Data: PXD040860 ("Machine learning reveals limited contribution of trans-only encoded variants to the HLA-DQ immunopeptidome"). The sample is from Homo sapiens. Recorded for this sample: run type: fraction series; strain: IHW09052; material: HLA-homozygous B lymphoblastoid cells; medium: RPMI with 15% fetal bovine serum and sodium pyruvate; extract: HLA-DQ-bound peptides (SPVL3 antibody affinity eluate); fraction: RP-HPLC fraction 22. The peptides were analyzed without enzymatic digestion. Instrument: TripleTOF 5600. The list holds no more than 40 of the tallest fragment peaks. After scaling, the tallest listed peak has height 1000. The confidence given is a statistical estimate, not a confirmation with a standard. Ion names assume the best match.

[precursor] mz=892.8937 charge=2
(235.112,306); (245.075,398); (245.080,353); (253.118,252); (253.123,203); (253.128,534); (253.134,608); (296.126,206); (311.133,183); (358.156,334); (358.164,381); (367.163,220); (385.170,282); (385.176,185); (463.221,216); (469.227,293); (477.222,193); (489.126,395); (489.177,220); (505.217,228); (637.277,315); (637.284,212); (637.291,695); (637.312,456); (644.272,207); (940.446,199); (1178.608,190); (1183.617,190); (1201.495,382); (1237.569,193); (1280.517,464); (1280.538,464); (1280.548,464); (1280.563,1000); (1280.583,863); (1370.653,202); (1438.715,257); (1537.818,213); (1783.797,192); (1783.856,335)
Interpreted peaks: 245.08 b2 | 253.13 y2 | 358.16 b3 | 385.17 internal PDTA | 637.29 y6 | 1280.56 y13
Top hit: EDLFPDTAGCVPATDPH (very likely, 90%)
Mods: none; Formula: C77H113N19O28S; Monoisotopic mass: 1783.7723 Da; Precursor mass error: +0.3 ppm; From protein: Coronin-7 (CORO7, P57737); Location: 354-370; Precursor neutral mass: 1783.773 Da; Order taken from the database: E1-D2, P5-V11, P12-D15, P16-H17